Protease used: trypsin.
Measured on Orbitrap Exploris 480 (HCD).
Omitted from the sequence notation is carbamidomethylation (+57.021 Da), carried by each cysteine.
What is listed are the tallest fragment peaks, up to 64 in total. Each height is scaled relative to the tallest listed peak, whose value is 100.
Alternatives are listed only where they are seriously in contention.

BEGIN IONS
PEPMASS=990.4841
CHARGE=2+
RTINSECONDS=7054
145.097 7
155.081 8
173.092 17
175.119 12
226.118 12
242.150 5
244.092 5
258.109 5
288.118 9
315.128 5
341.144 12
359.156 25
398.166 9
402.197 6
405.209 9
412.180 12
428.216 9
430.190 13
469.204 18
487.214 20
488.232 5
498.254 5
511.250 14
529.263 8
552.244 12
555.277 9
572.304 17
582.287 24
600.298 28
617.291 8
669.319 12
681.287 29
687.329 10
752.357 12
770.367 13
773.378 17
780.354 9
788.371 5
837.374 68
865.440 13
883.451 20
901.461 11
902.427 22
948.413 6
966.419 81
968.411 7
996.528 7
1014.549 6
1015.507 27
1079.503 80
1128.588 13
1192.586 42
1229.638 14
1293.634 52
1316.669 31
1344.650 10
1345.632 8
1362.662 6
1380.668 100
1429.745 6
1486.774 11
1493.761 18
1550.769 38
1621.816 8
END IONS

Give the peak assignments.
175.119	y(1) +R
405.209	y(3) +TE
552.244	y(4) +M[+15.9949]
681.287	y(5) +E
780.354	y(6) +V
837.374	y(7) +G
966.419	y(8) +E
1079.503	y(9) +I
1192.586	y(10) +L
1293.634	y(11) +T
1380.668	y(12) +S
1493.761	y(13) +L
1550.769	y(14) +G
1621.816	y(15) +A
173.092	b(2) +AT
359.156	b(4) +AD
430.190	b(5) +A
487.214	b(6) +G
600.298	b(7) +L
687.329	b(8) +S
788.371	b(9) +T
901.461	b(10) +L
1014.549	b(11) +I
617.291	y(5)-CH4SO
773.378	y(7)-CH4SO
902.427	y(8)-CH4SO
948.413	y(8)-H2O
1015.507	y(9)-CH4SO
1128.588	y(10)-CH4SO
1229.638	y(11)-CH4SO
1316.669	y(12)-CH4SO
1362.662	y(12)-H2O
1429.745	y(13)-CH4SO
1486.774	y(14)-CH4SO
155.081	b(2)-H2O
226.118	b(3)-H2O
341.144	b(4)-H2O
412.180	b(5)-H2O
469.204	b(6)-H2O
582.287	b(7)-H2O
669.319	b(8)-H2O
770.367	b(9)-H2O
883.451	b(10)-H2O
996.528	b(11)-H2O
145.097	a(2)
402.197	a(5)
572.304	a(7)
242.150	internal AGL
244.092	internal DAG
258.109	internal ADA
288.118	internal TAD
315.128	internal ADAG

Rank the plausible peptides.
#1 ATADAGLSTLIEGVEM[+15.9949]TER (firm)

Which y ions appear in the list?
y1, y3, y4, y5, y6, y7, y8, y9, y10, y11, y12, y13, y14 and y15.

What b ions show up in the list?
b2, b4, b5, b6, b7, b8, b9, b10 and b11.

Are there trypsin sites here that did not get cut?
Zero.

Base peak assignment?
m/z 1380.668, ion y(12), the last 12 residues (STLIEGVEMTER), charge 1+.